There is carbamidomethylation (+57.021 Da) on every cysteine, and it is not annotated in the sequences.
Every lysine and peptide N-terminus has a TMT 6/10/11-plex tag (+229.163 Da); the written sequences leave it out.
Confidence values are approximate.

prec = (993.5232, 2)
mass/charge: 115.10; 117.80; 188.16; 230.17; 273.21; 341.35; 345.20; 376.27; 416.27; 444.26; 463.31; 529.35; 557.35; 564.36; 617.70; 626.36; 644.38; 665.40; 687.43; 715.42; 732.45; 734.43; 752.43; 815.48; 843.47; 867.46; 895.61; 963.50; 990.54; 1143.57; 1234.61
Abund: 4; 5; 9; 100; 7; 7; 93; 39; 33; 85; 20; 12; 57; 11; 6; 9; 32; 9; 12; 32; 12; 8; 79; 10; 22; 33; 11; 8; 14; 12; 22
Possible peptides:
1. DVISAQFEN[Deamidated]STTSK: high, 99%
PTMs: deamidation on N9 | Formula: C80[13C]8H142N18[15N]2O31 | Mass error: -2.0 ppm | Backbone bonds with an ion: 13 of 13 | Protein: Zinc finger MYM-type protein 4 (Zmym4, A2A791) | Observed mass: 1985.032 Da | Order not shown by the fragments: none
Fragment matches:
y1	376.27
y2	463.31
y3	564.36
y4	665.40
y5	752.43
y6	867.46
y8	1143.57
b1	345.20
b2	444.26
b3	557.35
b4	644.38
b5	715.42
b6	843.47
b7	990.54
b9	1234.61
y5-H2O	734.43
b4-H2O	626.36
a2	416.27
a3	529.35
a5	687.43
a6	815.48
cleaved tag	230.17

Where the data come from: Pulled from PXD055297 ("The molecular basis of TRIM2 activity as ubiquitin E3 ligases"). The study's record names Homo sapiens and Mus musculus. Experimental condition: method: TMT isobaric labelling, high pH reversed-phase fractionation, nanoLC-MS/MS DDA; fraction: fraction 10. Cleavage enzyme: trypsin. Fragmented by HCD.